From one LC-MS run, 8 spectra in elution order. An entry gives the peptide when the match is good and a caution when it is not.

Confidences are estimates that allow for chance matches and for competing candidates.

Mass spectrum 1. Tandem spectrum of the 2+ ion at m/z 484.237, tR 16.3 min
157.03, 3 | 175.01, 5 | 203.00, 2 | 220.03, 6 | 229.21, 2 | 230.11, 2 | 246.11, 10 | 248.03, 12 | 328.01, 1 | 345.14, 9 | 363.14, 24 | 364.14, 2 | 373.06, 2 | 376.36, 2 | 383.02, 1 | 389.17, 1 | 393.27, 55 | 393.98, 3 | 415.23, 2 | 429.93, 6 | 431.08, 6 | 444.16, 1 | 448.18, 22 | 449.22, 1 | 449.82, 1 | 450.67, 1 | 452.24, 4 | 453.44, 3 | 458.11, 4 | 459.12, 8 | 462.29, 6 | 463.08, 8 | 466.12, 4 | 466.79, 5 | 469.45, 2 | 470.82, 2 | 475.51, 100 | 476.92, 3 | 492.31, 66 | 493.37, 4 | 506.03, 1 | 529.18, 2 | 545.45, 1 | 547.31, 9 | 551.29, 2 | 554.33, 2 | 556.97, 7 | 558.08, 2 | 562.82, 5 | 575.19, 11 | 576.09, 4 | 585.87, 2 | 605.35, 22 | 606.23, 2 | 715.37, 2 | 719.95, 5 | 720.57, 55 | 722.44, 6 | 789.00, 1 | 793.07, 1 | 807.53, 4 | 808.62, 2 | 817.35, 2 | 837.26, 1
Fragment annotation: -
Potential peptides: unassigned

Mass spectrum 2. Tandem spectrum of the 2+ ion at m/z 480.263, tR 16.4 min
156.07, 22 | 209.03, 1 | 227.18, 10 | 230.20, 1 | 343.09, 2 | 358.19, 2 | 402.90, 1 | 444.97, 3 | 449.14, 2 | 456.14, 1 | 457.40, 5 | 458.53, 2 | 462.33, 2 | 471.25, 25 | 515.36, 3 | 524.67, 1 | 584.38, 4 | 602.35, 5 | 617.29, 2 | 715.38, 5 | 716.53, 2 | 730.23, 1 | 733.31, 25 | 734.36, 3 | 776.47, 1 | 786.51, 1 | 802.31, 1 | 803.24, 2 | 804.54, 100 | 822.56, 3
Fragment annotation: -
Potential peptides: unknown

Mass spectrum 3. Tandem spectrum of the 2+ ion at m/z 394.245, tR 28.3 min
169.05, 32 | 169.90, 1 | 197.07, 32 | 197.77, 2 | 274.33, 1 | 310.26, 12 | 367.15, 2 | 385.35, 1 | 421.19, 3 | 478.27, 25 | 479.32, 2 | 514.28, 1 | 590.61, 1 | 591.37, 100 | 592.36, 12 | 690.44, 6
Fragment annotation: -
Potential peptides: unidentified

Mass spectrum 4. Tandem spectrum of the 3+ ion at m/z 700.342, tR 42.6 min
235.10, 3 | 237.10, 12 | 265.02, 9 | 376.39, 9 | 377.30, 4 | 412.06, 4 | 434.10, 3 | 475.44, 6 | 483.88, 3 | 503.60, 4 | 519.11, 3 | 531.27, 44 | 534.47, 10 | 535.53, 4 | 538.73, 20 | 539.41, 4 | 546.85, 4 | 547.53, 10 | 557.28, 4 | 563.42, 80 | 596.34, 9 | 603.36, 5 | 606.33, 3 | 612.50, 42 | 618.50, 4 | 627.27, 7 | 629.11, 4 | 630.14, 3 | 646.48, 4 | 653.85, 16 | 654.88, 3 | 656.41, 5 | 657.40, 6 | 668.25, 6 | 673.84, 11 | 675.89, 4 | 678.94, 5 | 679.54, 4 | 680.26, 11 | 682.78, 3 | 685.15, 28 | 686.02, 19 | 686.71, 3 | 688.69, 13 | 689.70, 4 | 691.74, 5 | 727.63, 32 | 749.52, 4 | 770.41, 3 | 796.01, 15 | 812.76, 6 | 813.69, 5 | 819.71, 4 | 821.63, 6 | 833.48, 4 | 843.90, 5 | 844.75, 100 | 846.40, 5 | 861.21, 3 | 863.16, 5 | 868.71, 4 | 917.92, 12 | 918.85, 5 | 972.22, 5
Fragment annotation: -
Potential peptides: unidentified

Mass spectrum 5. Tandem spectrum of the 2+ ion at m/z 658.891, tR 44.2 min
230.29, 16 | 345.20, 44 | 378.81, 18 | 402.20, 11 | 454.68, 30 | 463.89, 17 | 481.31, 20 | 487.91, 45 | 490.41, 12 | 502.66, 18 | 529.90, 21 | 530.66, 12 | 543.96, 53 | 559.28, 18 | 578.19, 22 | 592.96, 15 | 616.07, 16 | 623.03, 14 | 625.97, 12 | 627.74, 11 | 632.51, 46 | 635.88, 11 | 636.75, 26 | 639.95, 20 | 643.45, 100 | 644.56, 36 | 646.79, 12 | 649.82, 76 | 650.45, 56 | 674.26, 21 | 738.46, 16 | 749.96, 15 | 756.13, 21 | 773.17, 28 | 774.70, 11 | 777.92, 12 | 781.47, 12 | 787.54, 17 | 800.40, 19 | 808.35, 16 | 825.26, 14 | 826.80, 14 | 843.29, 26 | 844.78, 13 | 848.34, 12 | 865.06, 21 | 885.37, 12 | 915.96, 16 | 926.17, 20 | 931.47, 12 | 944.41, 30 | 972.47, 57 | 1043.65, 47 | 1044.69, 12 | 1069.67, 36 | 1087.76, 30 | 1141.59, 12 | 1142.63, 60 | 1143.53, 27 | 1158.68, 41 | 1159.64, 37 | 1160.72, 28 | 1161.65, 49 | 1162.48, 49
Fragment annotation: 674.26 [y6]; 787.54 [y7]; 972.47 [y9]; 345.20 [b1]; 402.20 [b2]; 643.45 [b4]; 843.29 [b6]; 944.41 [b7]; 1043.65 [b8]; 1142.63 [b9]; 738.46 [b5-H2O]; 649.82 [precursor-H2O++]; 644.56 [b4 M+1]; 1044.69 [b8 M+1]; 1143.53 [b9 M+1]
Potential peptides:
1) [TMT6plex]-DGQLLSTVVR [confident, 99%]
Mods: a TMT 6/10/11-plex tag on the N-terminus
Elemental formula: C54[13C]4H102N15[15N]O18
Bonds covered: 8 of 9
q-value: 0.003

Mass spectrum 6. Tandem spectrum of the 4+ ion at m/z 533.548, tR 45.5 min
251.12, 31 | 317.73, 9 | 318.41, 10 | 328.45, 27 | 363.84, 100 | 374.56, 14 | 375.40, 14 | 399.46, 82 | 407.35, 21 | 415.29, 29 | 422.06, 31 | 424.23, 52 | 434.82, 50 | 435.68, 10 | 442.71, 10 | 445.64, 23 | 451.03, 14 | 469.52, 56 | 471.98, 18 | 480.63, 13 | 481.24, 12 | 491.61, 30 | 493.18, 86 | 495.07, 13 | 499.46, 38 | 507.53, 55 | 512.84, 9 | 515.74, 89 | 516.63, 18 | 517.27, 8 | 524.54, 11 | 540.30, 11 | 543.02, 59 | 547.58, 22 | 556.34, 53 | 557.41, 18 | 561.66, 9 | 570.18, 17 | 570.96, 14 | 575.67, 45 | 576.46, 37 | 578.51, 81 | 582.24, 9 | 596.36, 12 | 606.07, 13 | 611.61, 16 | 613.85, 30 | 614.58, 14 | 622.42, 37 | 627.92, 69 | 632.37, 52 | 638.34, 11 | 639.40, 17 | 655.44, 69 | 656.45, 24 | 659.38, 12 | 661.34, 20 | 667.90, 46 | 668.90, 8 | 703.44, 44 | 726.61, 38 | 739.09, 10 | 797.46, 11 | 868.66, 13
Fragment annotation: -
Potential peptides: not identified

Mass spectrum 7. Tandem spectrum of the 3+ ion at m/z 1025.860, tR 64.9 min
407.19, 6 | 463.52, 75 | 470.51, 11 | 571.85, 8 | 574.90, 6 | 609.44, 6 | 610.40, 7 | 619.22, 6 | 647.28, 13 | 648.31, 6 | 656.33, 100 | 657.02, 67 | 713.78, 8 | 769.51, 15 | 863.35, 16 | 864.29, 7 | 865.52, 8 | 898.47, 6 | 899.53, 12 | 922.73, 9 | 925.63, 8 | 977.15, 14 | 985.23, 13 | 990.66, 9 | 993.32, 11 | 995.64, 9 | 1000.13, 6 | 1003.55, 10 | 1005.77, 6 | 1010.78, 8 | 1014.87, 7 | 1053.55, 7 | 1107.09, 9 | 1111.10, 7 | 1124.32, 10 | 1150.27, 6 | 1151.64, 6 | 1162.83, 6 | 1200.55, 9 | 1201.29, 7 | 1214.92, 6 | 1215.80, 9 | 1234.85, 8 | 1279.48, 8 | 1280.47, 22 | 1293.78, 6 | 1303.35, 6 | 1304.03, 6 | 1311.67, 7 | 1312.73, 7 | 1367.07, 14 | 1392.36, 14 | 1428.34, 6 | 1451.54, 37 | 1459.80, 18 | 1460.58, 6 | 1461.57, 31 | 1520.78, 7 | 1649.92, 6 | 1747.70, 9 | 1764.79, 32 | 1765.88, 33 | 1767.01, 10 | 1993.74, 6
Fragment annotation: 925.63 [y8]; 463.52 [y8++]; 1311.67 [y12]; 656.33 [y12++]; 713.78 [y13++]; 1107.09 [y20++]; 1367.07 [y25++]; 647.28 [b4]; 863.35 [b6]; 1520.78 [b12]; 1649.92 [b13]; 1764.79 [b14]; 1451.54 [b25++]; 609.44 [y5-NH3]; 1293.78 [y12-H2O]; 769.51 [y14-H2O++]; 1747.70 [b14-NH3]; 1279.48 [b10 or y23++]; 648.31 [b4 M+1]; 864.29 [b6 M+1]; 1312.73 [y12 M+1]; 1765.88 [b14 M+1]
Potential peptides:
1) [TMT6plex]-NSSESESSIELQEDGLTDLSVRPVVR [confident, 99%]
Mods: a TMT 6/10/11-plex tag on the N-terminus
Elemental formula: C125[13C]4H216N35[15N]O50
Bonds covered: 8 of 25
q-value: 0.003
Taxon: Mus musculus

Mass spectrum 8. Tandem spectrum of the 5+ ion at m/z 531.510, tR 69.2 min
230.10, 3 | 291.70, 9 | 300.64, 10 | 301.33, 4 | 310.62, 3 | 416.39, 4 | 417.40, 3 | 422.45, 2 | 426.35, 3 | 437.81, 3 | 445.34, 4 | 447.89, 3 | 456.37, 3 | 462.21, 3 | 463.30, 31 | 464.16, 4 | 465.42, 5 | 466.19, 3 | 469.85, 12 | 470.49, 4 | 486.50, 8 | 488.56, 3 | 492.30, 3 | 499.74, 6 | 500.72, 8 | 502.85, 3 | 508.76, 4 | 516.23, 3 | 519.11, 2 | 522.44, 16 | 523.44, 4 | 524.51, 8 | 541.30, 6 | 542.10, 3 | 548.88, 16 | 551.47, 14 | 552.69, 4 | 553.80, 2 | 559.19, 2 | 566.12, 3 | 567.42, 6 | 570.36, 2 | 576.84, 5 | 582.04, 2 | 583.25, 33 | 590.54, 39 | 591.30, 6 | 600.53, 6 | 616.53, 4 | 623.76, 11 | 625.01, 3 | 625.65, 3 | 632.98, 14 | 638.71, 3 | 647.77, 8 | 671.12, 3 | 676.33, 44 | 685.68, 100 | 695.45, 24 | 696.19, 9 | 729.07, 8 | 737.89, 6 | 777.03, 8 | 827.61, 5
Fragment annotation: -
Potential peptides: none found

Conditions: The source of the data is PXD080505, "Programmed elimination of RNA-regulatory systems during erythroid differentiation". The study covers Homo sapiens and Mus musculus. The study asks how the CTLH (GID) ubiquitin ligase complex, directed by YPEL5, eliminates RNA-regulatory proteins during late erythropoiesis. These runs are the 12 basic reversed-phase fractions of one TMT-multiplexed proteomics experiment on sorted blood reticulocytes, apparently comparing mice deficient in UBE2H or MAEA (CTLH pathway components) with controls. Sorted reticulocytes lysed in urea, reduced/alkylated, chloroform-methanol precipitated, Trypsin/LysC digested, TMT labeled, pooled, basic pH reversed-phase fractionated (12 fractions), nanoLC on Accucore C18, Orbitrap Lumos/Ascend with FAIMS in SPS-MS3 mode. The sample: material: sorted blood reticulocytes; method: TMT multiplexed, SPS-MS3 with FAIMS; fraction: BPRP fraction 05. Protein cleavage by trypsin. Fragment ions were generated by CID. Fragment masses are of low resolution, good to about 0.5 m/z.